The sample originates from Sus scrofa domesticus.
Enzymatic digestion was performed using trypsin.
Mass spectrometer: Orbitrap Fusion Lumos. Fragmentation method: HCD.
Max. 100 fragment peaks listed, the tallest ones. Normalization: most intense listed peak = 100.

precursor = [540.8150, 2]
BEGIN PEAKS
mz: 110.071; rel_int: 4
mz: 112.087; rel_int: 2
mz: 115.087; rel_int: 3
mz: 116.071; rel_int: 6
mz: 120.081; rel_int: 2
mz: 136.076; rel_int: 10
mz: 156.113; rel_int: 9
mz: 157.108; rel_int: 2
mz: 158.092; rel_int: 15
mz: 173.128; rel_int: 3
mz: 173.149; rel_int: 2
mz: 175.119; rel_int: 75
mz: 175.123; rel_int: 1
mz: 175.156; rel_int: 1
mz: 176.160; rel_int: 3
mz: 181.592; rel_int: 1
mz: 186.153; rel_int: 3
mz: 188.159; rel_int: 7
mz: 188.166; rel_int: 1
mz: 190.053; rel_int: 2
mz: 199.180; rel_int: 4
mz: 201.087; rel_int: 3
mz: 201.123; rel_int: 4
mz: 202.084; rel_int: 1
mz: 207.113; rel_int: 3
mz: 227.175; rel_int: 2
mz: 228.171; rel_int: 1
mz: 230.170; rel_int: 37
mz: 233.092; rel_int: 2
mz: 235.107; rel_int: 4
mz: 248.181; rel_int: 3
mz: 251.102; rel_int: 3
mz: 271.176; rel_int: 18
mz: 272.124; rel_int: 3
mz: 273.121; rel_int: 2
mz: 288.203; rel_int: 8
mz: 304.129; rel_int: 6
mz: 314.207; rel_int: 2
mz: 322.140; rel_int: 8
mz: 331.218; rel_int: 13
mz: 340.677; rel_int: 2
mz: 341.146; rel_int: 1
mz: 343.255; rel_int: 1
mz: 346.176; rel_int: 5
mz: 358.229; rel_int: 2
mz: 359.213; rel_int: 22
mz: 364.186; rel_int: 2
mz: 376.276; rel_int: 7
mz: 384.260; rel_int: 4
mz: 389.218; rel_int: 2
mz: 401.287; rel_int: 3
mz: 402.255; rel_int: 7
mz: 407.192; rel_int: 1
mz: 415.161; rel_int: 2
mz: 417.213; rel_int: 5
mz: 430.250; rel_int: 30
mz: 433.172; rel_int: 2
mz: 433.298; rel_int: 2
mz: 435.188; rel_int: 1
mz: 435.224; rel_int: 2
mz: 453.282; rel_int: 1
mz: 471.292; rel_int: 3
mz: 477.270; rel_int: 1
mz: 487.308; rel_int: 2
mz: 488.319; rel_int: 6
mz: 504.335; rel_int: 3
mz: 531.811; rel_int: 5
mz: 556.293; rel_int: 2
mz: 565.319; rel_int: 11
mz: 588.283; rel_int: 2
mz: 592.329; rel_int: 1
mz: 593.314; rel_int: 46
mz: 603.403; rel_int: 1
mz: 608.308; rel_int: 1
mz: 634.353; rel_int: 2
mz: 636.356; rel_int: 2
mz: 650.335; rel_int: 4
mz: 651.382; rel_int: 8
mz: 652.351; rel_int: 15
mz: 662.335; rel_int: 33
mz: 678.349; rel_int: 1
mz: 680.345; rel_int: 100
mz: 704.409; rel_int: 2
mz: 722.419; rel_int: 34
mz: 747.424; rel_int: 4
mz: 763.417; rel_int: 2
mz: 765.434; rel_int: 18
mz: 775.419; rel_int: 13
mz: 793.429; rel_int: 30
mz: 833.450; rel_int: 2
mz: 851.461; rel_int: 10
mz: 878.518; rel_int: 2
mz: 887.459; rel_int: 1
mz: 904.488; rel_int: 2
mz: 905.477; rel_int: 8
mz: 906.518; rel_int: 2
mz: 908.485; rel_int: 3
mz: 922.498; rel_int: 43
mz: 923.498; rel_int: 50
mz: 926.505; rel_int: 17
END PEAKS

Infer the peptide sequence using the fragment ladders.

The precursor at m/z 540.8150 with charge 2+ has a neutral mass of 1079.615 Da.

Start at 19.018 (water plus a proton) and follow the y series from the C-terminus:
y1 175.119: +156.101 = R
y2 288.203: +113.084 = L/I
y3 401.287: +113.084 = L/I
y4 488.319: +87.032 = S
y5 651.382: +163.063 = Y
y6 722.419: +71.037 = A
Last y ion to whole peptide (MH+): 358.20 = E with the terminal +229.16

The b-ion series, read from the N-terminus, with a start of 1.007 (one proton):
b1 359.213: +358.206 = E with the terminal +229.16
b2 430.250: +71.037 = A
b3 593.314: +163.064 = Y
b4 680.345: +87.031 = S
b5 793.429: +113.084 = L/I
b6 906.518: +113.089 = L/I
Beyond the last b ion, up to the whole peptide (MH+, less water): 156.09 = R

matched_peptide = [+229.1629]-EAYSLLR; calculated_mass = 1079.618 Da. The ladders do not distinguish L from I.

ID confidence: 99%
Fragment ions:
| m/z | ion |
|---|---|
| 112.087 | Imm-R-NH3 |
| 136.076 | Imm-Y |
| 157.108 | y1-H2O |
| 158.092 | y1-NH3 |
| 173.128 | int. SL-CO |
| 175.119 | y1 |
| 199.180 | int. LL-CO |
| 201.123 | int. SL |
| 207.113 | int. AY-CO |
| 227.175 | int. LL |
| 230.170 | tag ion |
| 233.092 | int. YS-H2O |
| 235.107 | int. AY |
| 251.102 | int. YS |
| 271.176 | y2-NH3 |
| 288.203 | y2 |
| 304.129 | int. AYS-H2O |
| 314.207 | int. SLL |
| 322.140 | int. AYS |
| 331.218 | a1 |
| 346.176 | int. YSL-H2O |
| 359.213 | b1 |
| 364.186 | int. YSL |
| 384.260 | y3-NH3 |
| 401.287 | y3 |
| 402.255 | a2 |
| 430.250 | b2 |
| 435.224 | int. AYSL |
| 471.292 | y4-NH3 |
| 477.270 | int. YSLL |
| 488.319 | y4 |
| 531.811 | precursor-H2O^2 |
| 565.319 | a3 |
| 593.314 | b3 |
| 634.353 | y5-NH3 |
| 651.382 | y5 |
| 652.351 | a4 |
| 662.335 | b4-H2O |
| 680.345 | b4 |
| 704.409 | y6-H2O |
| 722.419 | y6 |
| 765.434 | a5 |
| 775.419 | b5-H2O |
| 793.429 | b5 |
| 878.518 | a6 |
| 906.518 | b6 |